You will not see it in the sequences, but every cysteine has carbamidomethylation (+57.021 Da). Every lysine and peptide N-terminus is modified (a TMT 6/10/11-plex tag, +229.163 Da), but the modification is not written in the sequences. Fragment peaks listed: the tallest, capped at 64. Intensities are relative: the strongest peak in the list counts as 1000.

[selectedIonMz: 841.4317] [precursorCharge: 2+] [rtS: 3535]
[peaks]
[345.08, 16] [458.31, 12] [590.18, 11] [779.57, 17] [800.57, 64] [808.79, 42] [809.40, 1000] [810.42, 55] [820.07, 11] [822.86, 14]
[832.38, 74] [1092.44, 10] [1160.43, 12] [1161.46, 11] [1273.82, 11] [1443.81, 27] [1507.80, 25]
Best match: DIINM[Oxidation]LFYHDR (90%)
PTMs: oxidation on M5
Monoisotopic mass: 1680.8497 Da
Precursor error: -0.5 ppm
Explained intensity: 5%
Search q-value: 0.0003
From protein: Glycogen phosphorylase, liver form (Pygl, Q9ET01)
Protein positions: 761-771
Organism: Mus musculus
Matched peaks:
345.08	b1
458.31	b2
590.18	y4
1092.44	b7
1507.80	b10

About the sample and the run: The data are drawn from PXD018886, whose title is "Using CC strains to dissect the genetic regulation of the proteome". Source species: Mus musculus. Proteins were digested with trypsin. MS/MS on Orbitrap Fusion Lumos, fragmentation by CID. MS2 resolution: low (0.5 m/z tolerance).